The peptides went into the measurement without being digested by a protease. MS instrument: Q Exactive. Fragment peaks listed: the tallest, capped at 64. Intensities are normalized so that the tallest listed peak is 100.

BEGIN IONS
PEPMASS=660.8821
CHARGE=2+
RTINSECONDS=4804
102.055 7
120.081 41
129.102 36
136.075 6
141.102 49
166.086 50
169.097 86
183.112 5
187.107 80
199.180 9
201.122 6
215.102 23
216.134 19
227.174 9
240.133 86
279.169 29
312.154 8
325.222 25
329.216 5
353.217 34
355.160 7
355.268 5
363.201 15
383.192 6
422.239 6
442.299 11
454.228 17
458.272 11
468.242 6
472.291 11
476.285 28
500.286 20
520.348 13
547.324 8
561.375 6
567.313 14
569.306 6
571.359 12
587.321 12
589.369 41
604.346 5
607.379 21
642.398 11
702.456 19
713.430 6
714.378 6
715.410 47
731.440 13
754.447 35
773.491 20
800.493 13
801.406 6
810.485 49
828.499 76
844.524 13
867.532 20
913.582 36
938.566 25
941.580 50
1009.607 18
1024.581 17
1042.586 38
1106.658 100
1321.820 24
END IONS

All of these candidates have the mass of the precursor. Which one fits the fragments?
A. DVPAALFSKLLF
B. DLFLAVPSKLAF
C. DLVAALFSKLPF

It's A: DVPAALFSKLLF.

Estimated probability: 99%
Identified fragments:
ion	m/z
y1	166.086
y2	279.169
y4	520.348
y5	607.379
y6	754.447
y7	867.532
y8	938.566
y9	1009.607
y10	1106.658
b2	215.102
b3	312.154
b4	383.192
b5	454.228
b6	567.313
b7	714.378
b8	801.406
b10	1042.586
y5-H2O	589.369
b10-H2O	1024.581
a2	187.107
internal PAA	240.133
internal SKL	329.216
internal PAAL	353.217
internal KLL	355.268
internal FSK	363.201
internal SKLL	442.299
internal LFSK	476.285
internal PAALF	500.286
internal PAALFS	587.321
imm(F)	120.081